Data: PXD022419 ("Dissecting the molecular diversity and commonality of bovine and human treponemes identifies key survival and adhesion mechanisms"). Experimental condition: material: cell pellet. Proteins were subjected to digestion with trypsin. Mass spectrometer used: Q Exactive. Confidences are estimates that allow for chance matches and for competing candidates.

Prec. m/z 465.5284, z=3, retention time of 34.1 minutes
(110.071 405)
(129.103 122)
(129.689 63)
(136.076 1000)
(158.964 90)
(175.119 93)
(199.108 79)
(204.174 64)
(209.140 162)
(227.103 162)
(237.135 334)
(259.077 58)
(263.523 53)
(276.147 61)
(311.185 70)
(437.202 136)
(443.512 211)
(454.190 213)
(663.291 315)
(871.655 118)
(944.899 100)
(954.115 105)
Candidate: HVGC[Carbamidomethyl]YDPEMMR
Certainty: 99%
Competing matches: none
Monoisotopic mass: 1393.5577 Da | Explained intensity: 74% | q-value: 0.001 | From protein: Microcystin LR degradation protein MlrC (HMPREF9195_01394, A0AA87NPS9) | Position in protein: 414-424 | Order taken from the database: H1-V2, G3-C4, Y5-D6, P7-E8
Explained peaks: 175.12 (y1); 437.20 (y3); 663.29 (y5); 237.14 (b2); 454.19 (b4); 276.15 (b3-H2O); 209.14 (a2); 199.11 (PE-CO internal); 227.10 (PE internal); 110.07 (imm. H); 136.08 (imm. Y)